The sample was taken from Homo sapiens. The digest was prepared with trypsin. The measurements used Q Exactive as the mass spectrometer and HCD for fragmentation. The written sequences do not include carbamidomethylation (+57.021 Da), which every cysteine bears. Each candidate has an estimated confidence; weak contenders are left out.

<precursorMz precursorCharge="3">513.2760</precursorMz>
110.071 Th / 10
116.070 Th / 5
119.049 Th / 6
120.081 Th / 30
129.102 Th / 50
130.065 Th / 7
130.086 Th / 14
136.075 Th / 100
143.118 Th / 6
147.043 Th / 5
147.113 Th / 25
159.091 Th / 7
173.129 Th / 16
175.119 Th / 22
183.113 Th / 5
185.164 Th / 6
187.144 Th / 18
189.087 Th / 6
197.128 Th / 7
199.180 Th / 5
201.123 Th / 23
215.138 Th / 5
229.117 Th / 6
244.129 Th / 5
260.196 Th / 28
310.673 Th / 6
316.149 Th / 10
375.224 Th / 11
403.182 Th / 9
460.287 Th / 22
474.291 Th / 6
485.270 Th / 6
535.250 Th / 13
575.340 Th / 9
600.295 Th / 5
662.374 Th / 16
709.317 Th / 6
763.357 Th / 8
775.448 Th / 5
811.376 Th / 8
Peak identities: {"y(1) +K": 147.11, "y(2) +L": 260.20, "y(3) +D": 375.22, "y(4) +V": 474.29, "y(5) +T": 575.34, "y(6) +S": 662.37, "y(7) +L": 775.45, "b(4)": 535.25, "b(6) +ID": 763.36, "y(1)-H2O": 129.10, "y(1)-NH3": 130.09, "LS-CO internal": 173.13, "LS-H2O internal": 183.11, "ST internal": 189.09, "LS internal": 201.12, "ID internal": 229.12, "DK internal": 244.13, "DLS internal": 316.15, "STVD internal": 403.18, "DKQI internal": 485.27, "immonium Y": 136.08}
Top candidate: YDKQIDLSTVDLK (firm)
Chemical formula: C68H112N16O24
Calculated mass: 1536.8035 Da
Error: +1.7 ppm
Share of listed intensity explained: 67%
Cleavages seen: 8 of 12
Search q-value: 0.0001
From protein: Mesencephalic astrocyte-derived neurotrophic factor (MANF, P55145)
Stretches of unproven order: Y1-Q4, I5-D6